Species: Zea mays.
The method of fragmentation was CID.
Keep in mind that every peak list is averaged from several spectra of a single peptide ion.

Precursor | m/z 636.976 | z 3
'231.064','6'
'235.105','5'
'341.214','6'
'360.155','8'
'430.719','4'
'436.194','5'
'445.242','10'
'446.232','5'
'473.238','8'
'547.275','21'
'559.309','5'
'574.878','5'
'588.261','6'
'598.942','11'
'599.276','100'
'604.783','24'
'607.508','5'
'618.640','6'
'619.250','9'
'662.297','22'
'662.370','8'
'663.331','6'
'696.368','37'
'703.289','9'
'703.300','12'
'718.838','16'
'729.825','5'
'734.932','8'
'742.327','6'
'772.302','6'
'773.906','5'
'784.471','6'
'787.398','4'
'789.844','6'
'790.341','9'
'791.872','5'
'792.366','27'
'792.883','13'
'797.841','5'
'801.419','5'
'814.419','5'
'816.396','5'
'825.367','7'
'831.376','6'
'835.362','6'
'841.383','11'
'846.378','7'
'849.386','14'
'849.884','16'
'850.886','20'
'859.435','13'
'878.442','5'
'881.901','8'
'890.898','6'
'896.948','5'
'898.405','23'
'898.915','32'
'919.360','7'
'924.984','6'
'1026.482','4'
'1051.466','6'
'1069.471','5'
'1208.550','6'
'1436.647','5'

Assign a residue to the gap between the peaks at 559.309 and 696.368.
The observed gap, 137.059, agrees with the residue mass of histidine (H), 137.059.

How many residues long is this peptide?
Residues: 16.

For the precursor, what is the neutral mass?
Neutral mass = 3 × (m/z − 1.00728) = 1907.906 Da.

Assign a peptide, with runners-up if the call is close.
IPDFLDN[+0.9840]SFYHNNLAK
Probability: 0.99
Runners-up: none

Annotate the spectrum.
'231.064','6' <?>
'235.105','5' <?>
'341.214','6' <?>
'360.155','8' <int(PDF)>
'430.719','4' <?>
'436.194','5' <?>
'445.242','10' <a4>
'446.232','5' <?>
'473.238','8' <b4>
'547.275','21' <y9^2>
'559.309','5' <y5>
'574.878','5' <?>
'588.261','6' <int(PDFLD)>
'598.942','11' <?>
'599.276','100' <y15^3>
'604.783','24' <y10^2>
'607.508','5' <?>
'618.640','6' <?>
'619.250','9' <?>
'662.297','22' <y11^2>
'662.370','8' <?>
'663.331','6' <?>
'696.368','37' <y6>
'703.289','9' <int(PDFLDN[+0.9840])>
'703.300','12' <?>
'718.838','16' <y12^2>
'729.825','5' <?>
'734.932','8' <?>
'742.327','6' <?>
'772.302','6' <?>
'773.906','5' <?>
'784.471','6' <?>
'787.398','4' <?>
'789.844','6' <b13^2>
'790.341','9' <b13^2 13C>
'791.872','5' <?>
'792.366','27' <y13^2>
'792.883','13' <?>
'797.841','5' <?>
'801.419','5' <?>
'814.419','5' <?>
'816.396','5' <b7>
'825.367','7' <?>
'831.376','6' <?>
'835.362','6' <?>
'841.383','11' <y14-17^2>
'846.378','7' <b14^2>
'849.386','14' <?>
'849.884','16' <y14^2>
'850.886','20' <?>
'859.435','13' <y7>
'878.442','5' <?>
'881.901','8' <b15^2>
'890.898','6' <?>
'896.948','5' <?>
'898.405','23' <y15^2>
'898.915','32' <y15^2 13C>
'919.360','7' <?>
'924.984','6' <?>
'1026.482','4' <?>
'1051.466','6' <?>
'1069.471','5' <?>
'1208.550','6' <y10>
'1436.647','5' <y12>